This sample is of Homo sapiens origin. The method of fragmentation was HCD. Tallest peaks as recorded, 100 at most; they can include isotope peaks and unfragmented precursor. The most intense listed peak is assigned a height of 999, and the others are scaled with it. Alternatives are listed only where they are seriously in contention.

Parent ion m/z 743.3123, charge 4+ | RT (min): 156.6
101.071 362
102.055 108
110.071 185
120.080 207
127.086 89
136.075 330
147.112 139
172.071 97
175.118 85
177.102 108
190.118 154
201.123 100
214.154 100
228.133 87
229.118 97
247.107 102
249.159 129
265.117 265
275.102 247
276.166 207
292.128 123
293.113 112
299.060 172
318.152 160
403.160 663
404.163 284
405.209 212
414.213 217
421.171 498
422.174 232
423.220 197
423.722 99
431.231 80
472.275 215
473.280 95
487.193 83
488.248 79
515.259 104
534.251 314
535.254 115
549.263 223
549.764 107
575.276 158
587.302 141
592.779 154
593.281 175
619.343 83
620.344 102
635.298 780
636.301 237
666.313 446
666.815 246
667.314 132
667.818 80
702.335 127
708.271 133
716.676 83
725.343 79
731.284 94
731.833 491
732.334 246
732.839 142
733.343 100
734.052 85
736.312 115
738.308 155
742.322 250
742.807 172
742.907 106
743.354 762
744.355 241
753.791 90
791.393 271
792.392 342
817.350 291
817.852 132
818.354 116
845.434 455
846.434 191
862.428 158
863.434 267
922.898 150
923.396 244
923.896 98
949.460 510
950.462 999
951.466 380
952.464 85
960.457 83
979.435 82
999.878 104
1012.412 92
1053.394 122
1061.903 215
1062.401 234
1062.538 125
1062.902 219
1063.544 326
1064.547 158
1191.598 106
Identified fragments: 635.298 is y5 | 731.833 is y12^2 | 845.434 is y7 | 666.313 is y11^2 | 136.075 is imm. Y | 534.251 is y4 | 732.334 is y12^2 M+1 | 666.815 is y11^2 M+1 | 636.301 is y5 M+1 | 549.263 is y9^2 | 414.213 is y7-18^2 | 405.209 is y3 | 120.080 is imm. F | 276.166 is y2 | 423.220 is y7^2 | 846.434 is y7 M+1 | 110.071 is imm. H | 593.281 is y10^2 M+1 | 318.152 is y5^2 | 592.779 is y10^2 | 732.839 is y12^2 M+2 | 667.314 is y11^2 M+2 | 535.254 is y4 M+1 | 102.055 is imm. E | 549.764 is y9^2 M+1 | 733.343 is y12^2 M+3 | 423.722 is y7^2 M+1 | 1012.412 is y17^2 | 175.118 is y1 | 487.193 is internal FSHD | 960.457 is y8 | 667.818 is y11^2 M+3
Leading candidate: YHTTGNC(cam)INGDDC(cam)MFSHDPLTEETR, 85%
Modified residues: carbamidomethylation on C7 and carbamidomethylation on C13; Elemental formula: C121H180N36O46S3; Calculated mass: 2969.2015 Da; Taxon: Homo sapiens